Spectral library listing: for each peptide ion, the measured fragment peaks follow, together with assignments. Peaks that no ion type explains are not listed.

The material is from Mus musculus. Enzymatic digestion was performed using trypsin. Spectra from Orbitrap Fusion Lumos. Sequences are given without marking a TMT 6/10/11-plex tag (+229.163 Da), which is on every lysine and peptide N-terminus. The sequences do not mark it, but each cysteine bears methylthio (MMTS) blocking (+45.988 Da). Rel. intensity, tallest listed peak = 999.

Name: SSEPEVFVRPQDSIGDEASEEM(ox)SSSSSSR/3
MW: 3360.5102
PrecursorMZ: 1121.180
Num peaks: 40
120.081 63 immonium F
175.119 121 y1
230.170 294 tag ion
245.124 70 y2-NH3
262.151 74 y2
289.207 76 a1
317.202 163 b1
341.146 59 internal-PQD
349.183 55 y3
404.234 141 b2
505.282 199 a3
523.248 55 y5
533.277 444 b3
610.279 136 y6
630.844 178 b9^2+
697.311 113 y7
731.377 60 a5
759.373 330 b5
780.348 101 y8-CH4SO
800.912 699 b12^2+
830.441 51 a6
844.428 71 b13^2+
858.440 262 b6
909.391 120 y9-CH4SO
986.994 484 b16^2+
1005.509 170 b7
1051.516 122 b17^2+
1052.016 177 b17^2+ isotope
1087.033 60 b18^2+
1087.534 99 b18^2+ isotope
1099.844 999 p-CH4SO^3+
1104.577 83 b8
1115.509 139 p-NH3^3+
1125.465 55 y11-CH4SO
1195.070 54 b20^2+
1195.574 116 b20^2+ isotope
1196.501 85 y12-CH4SO
1243.652 75 b9-NH3
1325.545 203 y13-CH4SO
1697.707 87 y17-CH4SO
Confidence in the match: 99%

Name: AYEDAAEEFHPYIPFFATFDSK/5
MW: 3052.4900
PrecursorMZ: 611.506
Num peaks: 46
102.055 63 immonium E
110.071 111 immonium H
120.081 999 immonium F
136.076 36 immonium Y
217.133 125 internal-PF-CO
221.128 156 internal-TF-CO
230.170 146 tag ion
233.128 45 internal-PY-CO
235.108 35 internal-FD-CO
245.128 129 internal-PF
249.123 35 internal-TF
261.123 93 internal-PY
263.102 62 internal-FD
273.212 38 a1
285.134 35 internal-FH
301.207 159 b1
374.208 46 internal-PYI
376.276 270 y1
392.197 67 internal-PFF
436.276 51 a2
463.308 739 y2
464.271 330 b2
543.220 41 internal-EEFH
560.324 112 y3-H2O
565.318 43 a3
578.335 826 y3
593.313 253 b3
696.817 168 b10^2+
707.393 50 y4-H2O
708.340 870 b4
725.403 303 y4
745.344 54 b11^2+
779.377 253 b5
817.870 39 b12-H2O^2+
826.450 141 y5
826.875 232 b12^2+
850.414 88 b6
879.477 61 y6-H2O
883.417 370 b13^2+
897.487 58 y6
979.456 50 b7
1005.477 105 b15^2+
1026.544 36 y7-H2O
1108.499 84 b8
1255.567 100 b9
1392.624 47 b10
Confidence in the match: 99%